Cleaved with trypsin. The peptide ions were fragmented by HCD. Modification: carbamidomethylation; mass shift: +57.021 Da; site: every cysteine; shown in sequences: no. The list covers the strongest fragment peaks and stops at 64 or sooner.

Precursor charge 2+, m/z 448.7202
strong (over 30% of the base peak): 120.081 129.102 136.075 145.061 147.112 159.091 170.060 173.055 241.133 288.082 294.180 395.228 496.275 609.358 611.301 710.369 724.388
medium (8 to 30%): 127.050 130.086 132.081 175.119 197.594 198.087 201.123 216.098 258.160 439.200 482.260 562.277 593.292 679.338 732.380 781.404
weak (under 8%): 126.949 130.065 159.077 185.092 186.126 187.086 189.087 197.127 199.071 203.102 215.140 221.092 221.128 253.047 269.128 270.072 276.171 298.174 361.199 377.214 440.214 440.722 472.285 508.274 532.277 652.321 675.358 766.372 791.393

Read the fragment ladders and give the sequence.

With m/z 448.7202 and charge 2+, the precursor has a neutral mass of 895.426 Da.

The y ions, taken from the C-terminus, build up from water plus a proton (19.018):
y1 147.112: +128.094 = K
y2 294.180: +147.068 = F
y3 395.228: +101.048 = T
y4 496.275: +101.047 = T
y5 609.358: +113.083 = L/I
y6 724.388: +115.030 = D
y7 781.404: +57.016 = G
Last y ion to whole peptide (MH+): 115.03 = D

Starting from a proton (1.007), the b series reads from the N-terminus:
b2 173.055: +172.048 = a gap consistent with D + G
b3 288.082: +115.027 = D

The peptide matched here is DGDITTFK; its mass is calculated as 895.429 Da. The steps do not tell L from I, so the letters chosen there are not shown by the ladders.

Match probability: 0.99
Interpreted peaks: 496.275 [y(4)], 609.358 [y(5)], 294.180 [y(2)], 173.055 [b(2)], 288.082 [b(3)], 147.112 [y(1)], 145.061 [a(2)], 129.102 [y(1)-H2O], 120.081 [Imm-F], 395.228 [y(3)], 724.388 [y(6)], 130.086 [y(1)-NH3], 781.404 [y(7)], 270.072 [b(3)-H2O], 185.092 [internal TT-H2O], 377.214 [y(3)-H2O], 215.140 [internal IT], 276.171 [y(2)-H2O], 197.127 [internal IT-H2O], 203.102 [internal TT]